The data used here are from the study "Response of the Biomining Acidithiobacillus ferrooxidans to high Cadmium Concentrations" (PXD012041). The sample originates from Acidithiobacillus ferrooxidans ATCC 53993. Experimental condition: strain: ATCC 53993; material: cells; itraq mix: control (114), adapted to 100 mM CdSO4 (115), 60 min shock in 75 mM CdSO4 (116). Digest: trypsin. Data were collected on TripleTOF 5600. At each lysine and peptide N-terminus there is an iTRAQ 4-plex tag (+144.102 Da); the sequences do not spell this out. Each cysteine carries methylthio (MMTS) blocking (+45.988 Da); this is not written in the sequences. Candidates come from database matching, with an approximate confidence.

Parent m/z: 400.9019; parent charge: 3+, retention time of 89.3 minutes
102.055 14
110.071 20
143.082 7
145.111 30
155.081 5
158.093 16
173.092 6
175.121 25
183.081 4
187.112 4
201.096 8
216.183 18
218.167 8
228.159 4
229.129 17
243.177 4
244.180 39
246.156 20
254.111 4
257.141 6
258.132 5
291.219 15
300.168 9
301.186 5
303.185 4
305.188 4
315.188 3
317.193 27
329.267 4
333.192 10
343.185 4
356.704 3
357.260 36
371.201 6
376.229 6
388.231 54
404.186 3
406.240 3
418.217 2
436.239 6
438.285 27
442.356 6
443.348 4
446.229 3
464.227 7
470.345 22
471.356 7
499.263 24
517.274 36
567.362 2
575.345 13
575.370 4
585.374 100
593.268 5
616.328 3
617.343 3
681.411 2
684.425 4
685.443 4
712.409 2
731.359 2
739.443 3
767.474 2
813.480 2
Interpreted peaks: 102.055 [imm. E]; 143.082 [int AA]; 145.111 [intact tag]; 158.093 [y1-NH3]; 175.121 [y1]; 216.183 [a1]; 229.129 [y2-NH3]; 244.180 [b1]; 246.156 [y2]; 300.168 [y3-NH3]; 317.193 [y3]; 329.267 [a2]; 357.260 [b2]; 371.201 [y4-NH3]; 388.231 [y4]; 442.356 [a3]; 470.345 [b3]; 499.263 [y5-H2O]; 517.274 [y5]; 567.362 [b4-H2O]; 585.374 [b4]; 731.359 [y7]; 813.480 [b6]
Top candidate: VLLDVEAAAR (confident)
Mass error: -13.1 ppm; Bonds covered: 9 of 9; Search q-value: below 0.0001; Source protein: Large ribosomal subunit protein uL4 (rplD, B5ELY0); Position in protein: 190-199; Taxon: Acidithiobacillus ferrooxidans; Neutral mass: 1199.684 Da; Stretches of unproven order: none